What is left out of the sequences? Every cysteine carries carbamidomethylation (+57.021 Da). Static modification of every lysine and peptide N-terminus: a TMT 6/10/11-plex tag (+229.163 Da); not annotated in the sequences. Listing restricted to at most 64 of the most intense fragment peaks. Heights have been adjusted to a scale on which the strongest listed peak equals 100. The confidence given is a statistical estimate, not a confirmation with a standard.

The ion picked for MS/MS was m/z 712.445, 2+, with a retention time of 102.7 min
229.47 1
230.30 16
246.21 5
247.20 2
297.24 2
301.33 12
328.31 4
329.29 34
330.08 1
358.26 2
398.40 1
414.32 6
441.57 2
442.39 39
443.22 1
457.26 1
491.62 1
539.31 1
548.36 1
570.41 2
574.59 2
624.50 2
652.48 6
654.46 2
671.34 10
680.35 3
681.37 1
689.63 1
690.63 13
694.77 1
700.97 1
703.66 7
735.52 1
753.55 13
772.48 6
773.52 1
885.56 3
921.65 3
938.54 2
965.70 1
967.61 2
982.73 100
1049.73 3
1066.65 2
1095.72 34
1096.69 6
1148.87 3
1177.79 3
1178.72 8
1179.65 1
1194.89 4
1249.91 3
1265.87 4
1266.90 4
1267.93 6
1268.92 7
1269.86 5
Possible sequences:
1. VLPITPAQVTR [almost certain]
Mods: only the fixed ones
Molecular formula: C62[13C]4H115N16[15N]O17
Calculated mass: 1422.8761 Da
Explained intensity: 72%
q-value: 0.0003
Measured neutral mass: 1422.875 Da
Annotation: 301.33 a1, 329.29 b1, 358.26 y3-NH3, 414.32 a2, 442.39 b2, 443.22 b2 13C, 652.48 b4, 654.46 y6-NH3, 671.34 y6, 703.66 p-H2O^2+, 735.52 b5-H2O, 753.55 b5, 772.48 y7, 773.52 y7 13C, 885.56 y8, 921.65 b7, 982.73 y9, 1049.73 b8, 1095.72 y10, 1096.69 y10 13C, 1148.87 b9, 1249.91 b10

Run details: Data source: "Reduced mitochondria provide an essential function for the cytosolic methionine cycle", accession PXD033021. The biological source of the sample is Paratrimastix pyriformis. Sample details: material: cells; tmt channels: differential centrifugation subcellular fractions (LOPIT). Digestion: trypsin. The spectra come from Orbitrap Fusion, and fragmentation was by CID. Expect fragment mass errors of up to 0.5 m/z.